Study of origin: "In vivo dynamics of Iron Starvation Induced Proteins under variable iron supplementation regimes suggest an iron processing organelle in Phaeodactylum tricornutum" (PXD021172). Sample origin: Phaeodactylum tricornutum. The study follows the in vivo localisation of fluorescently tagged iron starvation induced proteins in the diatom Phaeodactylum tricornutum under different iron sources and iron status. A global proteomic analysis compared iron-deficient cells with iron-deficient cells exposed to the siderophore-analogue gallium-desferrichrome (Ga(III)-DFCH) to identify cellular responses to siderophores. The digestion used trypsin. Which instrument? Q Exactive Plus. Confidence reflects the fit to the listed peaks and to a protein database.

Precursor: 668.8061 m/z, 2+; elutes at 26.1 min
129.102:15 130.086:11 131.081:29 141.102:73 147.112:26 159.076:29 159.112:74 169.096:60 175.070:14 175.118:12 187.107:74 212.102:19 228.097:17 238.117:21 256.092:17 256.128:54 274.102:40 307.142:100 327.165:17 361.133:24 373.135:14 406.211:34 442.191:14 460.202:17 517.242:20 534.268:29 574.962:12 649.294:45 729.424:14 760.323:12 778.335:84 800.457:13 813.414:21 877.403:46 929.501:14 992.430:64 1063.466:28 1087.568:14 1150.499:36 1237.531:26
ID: VSSADVEDQVC[Carbamidomethyl]K
Probability correct: 99%
Lower-ranked matches: nothing close
PTMs: carbamidomethylation on C11 | Elemental formula: C53H89N15O23S | Mass error: +0.0 ppm | Matched intensity: 82% | Backbone bonds with an ion: 11 of 11 | Source protein: Small ribosomal subunit protein uS15 N-terminal domain-containing protein (PTTT1_LOCUS1307, A0A8J9SX59) | Residues: 28-39 | Residues the ladder does not order: none
Peak identities:
307.142	y2
778.335	y6
187.107	b2
159.112	a2
992.430	y8
169.096	b2-H2O
256.128	b3-H2O
877.403	y7
649.294	y5
274.102	int SAD
1150.499	y10
406.211	y3
159.076	int SA
131.081	int SA-CO
534.268	y4
1063.466	y9
147.112	y1
1237.531	y11
361.133	int SSAD
517.242	y4-NH3
327.165	b4-H2O
460.202	b5
256.092	int SAD-H2O
129.102	y1-H2O
373.135	int EDQ
175.070	int SS
442.191	b5-H2O
760.323	y6-H2O
130.086	y1-NH3